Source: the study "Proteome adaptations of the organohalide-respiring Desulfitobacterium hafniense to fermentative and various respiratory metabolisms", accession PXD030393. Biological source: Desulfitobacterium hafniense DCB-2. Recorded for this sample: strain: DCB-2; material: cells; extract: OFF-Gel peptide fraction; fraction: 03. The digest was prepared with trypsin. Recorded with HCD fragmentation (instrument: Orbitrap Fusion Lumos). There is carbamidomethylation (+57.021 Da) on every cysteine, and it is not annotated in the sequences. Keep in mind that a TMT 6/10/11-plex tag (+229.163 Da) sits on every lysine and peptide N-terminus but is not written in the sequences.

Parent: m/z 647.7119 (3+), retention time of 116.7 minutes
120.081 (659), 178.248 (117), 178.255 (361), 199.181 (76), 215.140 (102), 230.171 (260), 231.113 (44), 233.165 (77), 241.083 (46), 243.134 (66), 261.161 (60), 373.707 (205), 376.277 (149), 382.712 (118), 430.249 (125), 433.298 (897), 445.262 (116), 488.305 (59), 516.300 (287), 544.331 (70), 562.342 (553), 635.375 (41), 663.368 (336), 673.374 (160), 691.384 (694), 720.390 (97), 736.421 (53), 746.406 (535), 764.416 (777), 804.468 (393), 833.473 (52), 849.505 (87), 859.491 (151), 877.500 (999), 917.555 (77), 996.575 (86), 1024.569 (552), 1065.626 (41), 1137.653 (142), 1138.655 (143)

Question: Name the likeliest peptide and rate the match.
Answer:
- SQAFTLFLIEEGK [firm, 99%]

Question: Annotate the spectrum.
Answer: 376.277 -> y1, 433.298 -> y2, 562.342 -> y3, 691.384 -> y4, 804.468 -> y5, 917.555 -> y6, 445.262 -> b2, 516.300 -> b3, 663.368 -> b4, 764.416 -> b5, 877.500 -> b6, 1024.569 -> b7, 1137.653 -> b8, 544.331 -> y3-H2O, 673.374 -> y4-H2O, 746.406 -> b5-H2O, 859.491 -> b6-H2O, 488.305 -> a3, 635.375 -> a4, 736.421 -> a5, 849.505 -> a6, 996.575 -> a7, 215.140 -> internal-TL, 233.165 -> internal-LF-CO, 243.134 -> internal-IE, 261.161 -> internal-LF, 120.081 -> immonium F, 230.171 -> cleaved tag, 1138.655 -> b8 isotope

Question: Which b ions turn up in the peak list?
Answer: b2, b3, b4, b5, b6, b7 and b8.

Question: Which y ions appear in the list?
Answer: y1, y2, y3, y4, y5 and y6.

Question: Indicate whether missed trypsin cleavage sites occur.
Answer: None.

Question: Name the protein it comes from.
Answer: Dinitrogenase iron-molybdenum cofactor biosynthesis protein (Dhaf_2758, B8FWH1), residues 21 to 33.